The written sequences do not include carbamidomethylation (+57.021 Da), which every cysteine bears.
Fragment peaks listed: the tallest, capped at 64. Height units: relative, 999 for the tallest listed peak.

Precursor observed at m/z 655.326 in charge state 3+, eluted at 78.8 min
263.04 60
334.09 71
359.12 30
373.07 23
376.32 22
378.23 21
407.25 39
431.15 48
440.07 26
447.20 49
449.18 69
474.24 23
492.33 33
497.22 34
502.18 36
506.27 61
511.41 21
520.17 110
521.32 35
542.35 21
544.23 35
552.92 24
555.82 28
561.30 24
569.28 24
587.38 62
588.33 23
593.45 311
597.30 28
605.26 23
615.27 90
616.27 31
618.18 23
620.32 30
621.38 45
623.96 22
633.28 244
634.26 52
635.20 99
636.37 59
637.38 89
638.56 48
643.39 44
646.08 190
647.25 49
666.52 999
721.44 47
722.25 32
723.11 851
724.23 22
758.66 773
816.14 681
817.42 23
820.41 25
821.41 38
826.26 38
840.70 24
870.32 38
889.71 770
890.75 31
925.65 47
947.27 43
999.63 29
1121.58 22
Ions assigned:
407.25  y3+ +PYK
506.27  y4+ +V
621.38  y5+ +D
497.22  y8++ +DEK
1121.58  y9+ +Q
561.30  y9++
666.52  y11++ +PI
723.11  y12++ +L
758.66  y13++ +A
816.14  y14++ +D
889.71  y15++ +F
593.45  y15+++
334.09  b3+ +ADF
449.18  b4+ +D
520.17  b5+ +A
633.28  b6+ +L
431.15  b4-H2O+
502.18  b5-H2O+
615.27  b6-H2O+
521.32  b5+ isotope
616.27  b6-H2O+ isotope
634.26  b6+ isotope
Proposed sequence: ADFDALPIQDEKDVPYK (prob. 99%)
Modifications: none | Molecular formula: C89H134N20O30 | Theoretical neutral mass: 1962.9575 Da | Explained intensity: 76% | Cleavages seen: 10 of 16 | Residues the ladder does not order: A1-D2, P7-I8, D10-K12, P15-K17

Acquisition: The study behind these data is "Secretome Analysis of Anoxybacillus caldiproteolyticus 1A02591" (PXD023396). This one is from Thermaerobacillus caldiproteolyticus. The sample: strain: 1A02591; material: culture supernatant (secretome); medium: casein medium (0.3% casein, 0.2% yeast extract, artificial seawater, pH 7.5); time: 12 h growth at 55°C; extract: TCA/acetone precipitated proteins, trypsin digest; genome: JAEILW000000000. Cleavage enzyme: trypsin. Recorded with CID fragmentation (instrument: LTQ Orbitrap Elite). Fragment masses are of low resolution, good to about 0.5 m/z.